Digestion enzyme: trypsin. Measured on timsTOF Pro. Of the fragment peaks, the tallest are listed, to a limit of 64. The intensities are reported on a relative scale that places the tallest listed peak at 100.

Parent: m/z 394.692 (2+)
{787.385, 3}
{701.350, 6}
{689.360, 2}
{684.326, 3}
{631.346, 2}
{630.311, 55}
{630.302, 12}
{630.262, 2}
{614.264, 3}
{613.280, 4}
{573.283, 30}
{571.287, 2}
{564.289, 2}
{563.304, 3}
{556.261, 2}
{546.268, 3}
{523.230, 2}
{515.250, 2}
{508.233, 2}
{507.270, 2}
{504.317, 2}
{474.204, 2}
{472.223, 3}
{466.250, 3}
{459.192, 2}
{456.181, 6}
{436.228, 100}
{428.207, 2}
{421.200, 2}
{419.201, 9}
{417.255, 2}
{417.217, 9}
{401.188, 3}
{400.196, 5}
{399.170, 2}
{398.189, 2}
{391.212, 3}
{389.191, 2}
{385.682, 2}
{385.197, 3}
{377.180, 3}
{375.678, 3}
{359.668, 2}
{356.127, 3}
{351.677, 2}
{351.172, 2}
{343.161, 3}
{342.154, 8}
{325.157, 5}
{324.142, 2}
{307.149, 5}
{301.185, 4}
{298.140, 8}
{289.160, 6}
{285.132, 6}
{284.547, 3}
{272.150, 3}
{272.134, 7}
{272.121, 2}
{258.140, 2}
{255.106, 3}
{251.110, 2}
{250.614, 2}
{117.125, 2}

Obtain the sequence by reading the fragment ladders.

With m/z 394.692 and charge 2+, the precursor has a neutral mass of 787.369 Da.

y series | from C-terminus | start H2O + H+ (19.018):
y2 289.160: +270.142 = maybe N + R; order not shown
y3 436.228: +147.068 = F
y4 573.283: +137.055 = H
y5 630.311: +57.028 = G
y6 701.350: +71.039 = A
Last y ion to MH+: 87.03 = S

Sequence with mass gaps: SAGHF<270.142>.

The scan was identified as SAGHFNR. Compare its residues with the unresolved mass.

The gap of 270.142 is NR, calculated 270.144.
Total: 787.373 Da calculated, 787.369 Da from the precursor.

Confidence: 99%
Explained peaks:
250.614,b5++
272.134,y2-NH3
285.132,int. HF
289.160,y2
307.149,y5-NH3++
342.154,int. GHF
351.172,y6++
385.682,precursor-H2O++
419.201,y3-NH3
436.228,y3
556.261,y4-NH3
573.283,y4
613.280,y5-NH3
614.264,b6
630.311,y5
684.326,y6-NH3
701.350,y6